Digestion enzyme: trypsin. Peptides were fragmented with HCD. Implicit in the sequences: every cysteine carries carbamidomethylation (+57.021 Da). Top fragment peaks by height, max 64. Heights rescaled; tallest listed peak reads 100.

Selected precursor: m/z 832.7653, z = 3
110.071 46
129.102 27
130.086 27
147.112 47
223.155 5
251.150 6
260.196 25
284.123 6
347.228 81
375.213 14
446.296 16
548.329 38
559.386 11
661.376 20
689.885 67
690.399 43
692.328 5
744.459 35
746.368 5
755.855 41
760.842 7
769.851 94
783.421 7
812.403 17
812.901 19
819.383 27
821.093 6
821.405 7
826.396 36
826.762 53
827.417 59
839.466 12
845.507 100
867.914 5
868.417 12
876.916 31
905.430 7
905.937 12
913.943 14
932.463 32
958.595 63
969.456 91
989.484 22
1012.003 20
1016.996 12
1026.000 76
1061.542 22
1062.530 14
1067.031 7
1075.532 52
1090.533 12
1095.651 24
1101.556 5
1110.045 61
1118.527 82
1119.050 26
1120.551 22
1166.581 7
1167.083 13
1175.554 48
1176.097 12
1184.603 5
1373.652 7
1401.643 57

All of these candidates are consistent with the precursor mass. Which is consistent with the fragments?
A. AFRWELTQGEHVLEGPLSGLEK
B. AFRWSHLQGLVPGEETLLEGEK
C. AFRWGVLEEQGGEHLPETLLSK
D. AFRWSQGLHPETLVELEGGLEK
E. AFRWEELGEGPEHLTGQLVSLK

Which one? E, AFRWEELGEGPEHLTGQLVSLK. The counts of b and y ions that match are 3 for A, 3 for B, 6 for C, 3 for D and 29 for E.

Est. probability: 99%
Peak annotations: 147.112 -> y1 | 260.196 -> y2 | 347.228 -> y3 | 446.296 -> y4 | 559.386 -> y5 | 744.459 -> y7 | 845.507 -> y8 | 958.595 -> y9 | 1095.651 -> y10 | 548.329 -> y10++ | 661.376 -> y12++ | 689.885 -> y13++ | 839.466 -> y16++ | 1061.542 -> y19++ | 375.213 -> b3 | 819.383 -> b6 | 932.463 -> b7 | 989.484 -> b8 | 1118.527 -> b9 | 1175.554 -> b10 | 1401.643 -> b12 | 769.851 -> b13++ | 826.396 -> b14++ | 876.916 -> b15++ | 905.430 -> b16++ | 969.456 -> b17++ | 1026.000 -> b18++ | 1075.532 -> b19++ | 1119.050 -> b20++ | 129.102 -> y1-H2O | 130.086 -> y1-NH3 | 692.328 -> b12-H2O++ | 760.842 -> b13-H2O++ | 867.914 -> b15-H2O++ | 868.417 -> b15-NH3++ | 1016.996 -> b18-H2O++ | 1067.031 -> b19-NH3++ | 1110.045 -> b20-H2O++ | 1166.581 -> b21-H2O++ | 1167.083 -> b21-NH3++ | 1090.533 -> a9 | 1373.652 -> a12 | 826.762 -> precursor-H2O+++ | 223.155 -> internal-HL-CO | 251.150 -> internal-HL | 284.123 -> internal-EGP | 110.071 -> immonium H | 905.937 -> b16++ isotope